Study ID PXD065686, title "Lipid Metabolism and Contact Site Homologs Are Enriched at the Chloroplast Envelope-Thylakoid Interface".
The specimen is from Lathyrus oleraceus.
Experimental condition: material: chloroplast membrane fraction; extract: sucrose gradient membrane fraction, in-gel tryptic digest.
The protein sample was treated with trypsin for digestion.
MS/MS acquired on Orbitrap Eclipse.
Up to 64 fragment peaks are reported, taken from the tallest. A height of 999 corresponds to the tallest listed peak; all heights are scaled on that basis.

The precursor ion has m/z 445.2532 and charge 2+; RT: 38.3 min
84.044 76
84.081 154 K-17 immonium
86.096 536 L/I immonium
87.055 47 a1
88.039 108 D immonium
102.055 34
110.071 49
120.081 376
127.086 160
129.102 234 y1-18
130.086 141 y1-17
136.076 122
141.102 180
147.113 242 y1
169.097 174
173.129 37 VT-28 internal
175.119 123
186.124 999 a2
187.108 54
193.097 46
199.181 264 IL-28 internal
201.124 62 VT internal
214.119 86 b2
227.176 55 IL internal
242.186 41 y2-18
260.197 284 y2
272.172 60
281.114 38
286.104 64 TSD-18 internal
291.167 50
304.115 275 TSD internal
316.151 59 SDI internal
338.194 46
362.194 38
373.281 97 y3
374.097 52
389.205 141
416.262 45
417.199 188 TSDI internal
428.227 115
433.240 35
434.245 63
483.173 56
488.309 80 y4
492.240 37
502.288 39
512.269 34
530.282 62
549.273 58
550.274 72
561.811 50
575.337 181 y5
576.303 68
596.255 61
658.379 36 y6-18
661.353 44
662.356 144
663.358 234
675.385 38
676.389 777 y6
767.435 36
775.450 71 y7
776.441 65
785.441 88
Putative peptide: NVTSDILK
Probability: 99%
Mods: none
Molecular formula: C38H68N10O14
Calculated mass: 888.4916 Da
Intensity explained: 61%
Backbone bonds with an ion: 7 of 7
Source protein: Small ribosomal subunit protein cS22 (KIW84_055717, A0A9D4WWD3)
Organism: Pisum sativum